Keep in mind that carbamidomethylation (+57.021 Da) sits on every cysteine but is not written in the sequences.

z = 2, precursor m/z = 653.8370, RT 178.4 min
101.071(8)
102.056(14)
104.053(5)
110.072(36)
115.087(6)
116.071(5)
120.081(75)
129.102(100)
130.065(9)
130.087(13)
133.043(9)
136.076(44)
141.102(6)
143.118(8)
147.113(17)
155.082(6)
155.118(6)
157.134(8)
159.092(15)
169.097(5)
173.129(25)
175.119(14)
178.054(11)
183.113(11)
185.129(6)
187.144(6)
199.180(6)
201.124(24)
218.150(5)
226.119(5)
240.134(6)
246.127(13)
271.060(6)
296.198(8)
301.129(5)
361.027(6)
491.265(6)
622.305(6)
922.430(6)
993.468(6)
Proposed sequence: ISLANWMCLAK (confident, 99%)
Mods: only the fixed ones
Theoretical neutral mass: 1305.6573 Da
Intensity explained: 44%
Taxon: Homo sapiens
Neutral mass: 1305.659 Da
Peaks accounted for:
  104.053 M immonium
  129.102 y1-18
  130.087 y1-17
  133.043 C(cam) immonium
  147.113 y1
  159.092 W immonium
  173.129 a2
  183.113 b2-18
  201.124 b2
  218.150 y2
  296.198 b3-18
  491.265 y4
  622.305 y5
  922.430 y7
  993.468 y8

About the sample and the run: Sample source (organism): Homo sapiens. Recorded for this sample: material: peripheral blood mononuclear cells; treatment: inflammatory stimulation plus dexamethasone; extract: nuclear proteins; method: Q Exactive LC-MS/MS. Fragment ions were generated by HCD.